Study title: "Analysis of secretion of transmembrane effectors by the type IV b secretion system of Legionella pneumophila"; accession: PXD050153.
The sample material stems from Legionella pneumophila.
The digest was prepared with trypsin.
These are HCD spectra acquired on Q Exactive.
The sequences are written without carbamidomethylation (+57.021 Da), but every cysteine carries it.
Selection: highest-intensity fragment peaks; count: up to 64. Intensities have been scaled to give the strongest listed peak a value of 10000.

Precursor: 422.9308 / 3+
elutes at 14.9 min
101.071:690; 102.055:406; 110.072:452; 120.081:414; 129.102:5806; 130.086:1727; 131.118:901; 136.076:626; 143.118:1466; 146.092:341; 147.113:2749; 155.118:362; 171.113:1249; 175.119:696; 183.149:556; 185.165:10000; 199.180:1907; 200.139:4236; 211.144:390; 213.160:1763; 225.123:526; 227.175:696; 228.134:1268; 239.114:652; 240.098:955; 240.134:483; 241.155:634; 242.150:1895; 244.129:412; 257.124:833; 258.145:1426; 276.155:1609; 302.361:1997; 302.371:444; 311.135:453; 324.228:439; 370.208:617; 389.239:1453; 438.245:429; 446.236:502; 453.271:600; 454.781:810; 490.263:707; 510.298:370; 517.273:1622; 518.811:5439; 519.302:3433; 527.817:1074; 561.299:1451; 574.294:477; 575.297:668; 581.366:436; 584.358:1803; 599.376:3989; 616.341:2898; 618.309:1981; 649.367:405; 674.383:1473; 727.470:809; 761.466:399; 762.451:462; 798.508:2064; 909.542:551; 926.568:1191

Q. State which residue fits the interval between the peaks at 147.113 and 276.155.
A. gap=129.042; residue=glutamate (E); residue mass=129.043

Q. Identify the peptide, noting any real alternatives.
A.
* VIQQAKPILEK (confidence 99%)

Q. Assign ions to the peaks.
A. immonium Q at 101.07; immonium E at 102.06; y1-18 at 129.10; y1-17 at 130.09; y1 at 147.11; int. PI-28 at 183.15; a2 at 185.17; int. IL-28 at 199.18; int. AK at 200.14; int. PI at 211.14; b2 at 213.16; int. IL at 227.18; int. IQ at 242.15; int. QQ at 257.12; y2-18 at 258.15; y2 at 276.16; int. PIL at 324.23; int. IQQ at 370.21; y3 at 389.24; int. PILE at 453.27; y8-18^2+ at 454.78; y9-18^2+ at 518.81; y9-17^2+ at 519.30; y9^2+ at 527.82; y5-18 at 581.37; y10^2+ at 584.36; y5 at 599.38; y6 at 727.47; y7 at 798.51; y8-17 at 909.54; y8 at 926.57

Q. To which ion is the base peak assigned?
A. Identity of m/z 185.165: a2 - the first 2 residues (VI), charge 1+, minus CO.